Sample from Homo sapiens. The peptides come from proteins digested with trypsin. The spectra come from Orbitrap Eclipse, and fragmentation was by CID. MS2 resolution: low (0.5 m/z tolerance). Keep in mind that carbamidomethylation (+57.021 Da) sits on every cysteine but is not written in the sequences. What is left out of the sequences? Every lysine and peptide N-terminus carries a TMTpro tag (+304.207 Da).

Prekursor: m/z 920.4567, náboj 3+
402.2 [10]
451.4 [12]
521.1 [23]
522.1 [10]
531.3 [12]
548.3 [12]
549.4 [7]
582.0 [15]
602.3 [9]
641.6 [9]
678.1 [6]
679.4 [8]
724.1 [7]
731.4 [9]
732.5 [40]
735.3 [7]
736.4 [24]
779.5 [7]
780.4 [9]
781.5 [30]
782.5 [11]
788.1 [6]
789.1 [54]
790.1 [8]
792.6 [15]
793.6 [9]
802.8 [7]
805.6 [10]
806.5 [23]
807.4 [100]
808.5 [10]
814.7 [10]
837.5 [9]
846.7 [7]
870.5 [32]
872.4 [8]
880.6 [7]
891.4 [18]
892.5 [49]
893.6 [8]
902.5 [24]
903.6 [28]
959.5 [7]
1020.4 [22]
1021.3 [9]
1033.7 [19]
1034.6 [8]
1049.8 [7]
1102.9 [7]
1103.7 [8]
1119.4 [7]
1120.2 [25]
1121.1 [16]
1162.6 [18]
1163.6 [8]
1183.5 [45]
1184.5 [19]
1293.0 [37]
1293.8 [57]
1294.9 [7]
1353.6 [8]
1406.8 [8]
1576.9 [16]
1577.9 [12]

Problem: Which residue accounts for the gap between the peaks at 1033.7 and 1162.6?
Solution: Subtraction gives 128.9, which matches the residue mass of glutamate (E) (129.0).

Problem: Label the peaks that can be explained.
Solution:
y3 402.2
y4 531.3
y5 602.3
y6 731.4
y7 891.4
y8 1020.4
y9 1183.5
y11 1353.6
b3 679.4
b4 792.6
b6 1033.7
b7 1162.6
b7^2 582.0
b9 1406.8
b10^2 732.5
b11 1576.9
b11^2 789.1
b12^2 870.5
b19^2 1293.0
b5-18 902.5
b5-17 903.6
a5 892.5
b11-18^2 or b11-17^2 780.4
b4 isotope 793.6
y8 isotope 1021.3
b6 isotope 1034.6
b7 isotope 1163.6
y9 isotope 1184.5
b11 isotope 1577.9

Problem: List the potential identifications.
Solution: IFNIQLEDEGIYECEAENIR (confident)

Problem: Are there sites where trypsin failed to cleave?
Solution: No.